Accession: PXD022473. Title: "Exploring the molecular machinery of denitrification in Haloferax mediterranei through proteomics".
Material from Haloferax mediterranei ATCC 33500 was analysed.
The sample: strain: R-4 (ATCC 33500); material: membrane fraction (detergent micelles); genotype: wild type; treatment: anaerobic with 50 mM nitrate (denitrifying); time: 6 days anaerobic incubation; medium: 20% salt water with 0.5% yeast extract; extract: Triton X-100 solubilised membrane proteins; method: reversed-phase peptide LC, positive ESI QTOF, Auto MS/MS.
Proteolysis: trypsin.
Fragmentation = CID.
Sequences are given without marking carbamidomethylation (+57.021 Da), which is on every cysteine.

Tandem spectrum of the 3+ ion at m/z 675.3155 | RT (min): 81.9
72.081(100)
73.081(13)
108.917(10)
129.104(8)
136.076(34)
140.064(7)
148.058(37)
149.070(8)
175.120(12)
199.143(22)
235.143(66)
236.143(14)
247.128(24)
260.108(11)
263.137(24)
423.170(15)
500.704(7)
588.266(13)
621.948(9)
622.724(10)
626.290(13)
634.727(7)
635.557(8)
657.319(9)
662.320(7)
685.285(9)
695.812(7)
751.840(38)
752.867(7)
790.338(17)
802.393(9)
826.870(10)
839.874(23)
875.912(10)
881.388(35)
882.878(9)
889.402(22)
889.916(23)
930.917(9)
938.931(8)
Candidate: YVCVPHEQLGMVGAVVVE plus a potassium ion in place of a proton (+37.956 Da), site not determined, 40%
Peak assignments: 72.081: imm(V), 235.143: a2, 751.840: y14++, 148.058: y1, 881.388: y16++, 136.076: imm(Y), 247.128: y2, 263.137: b2, 839.874: b15++, 889.402: b16++, 199.143: int VV, 790.338: b14++, 423.170: b3, 938.931: b17++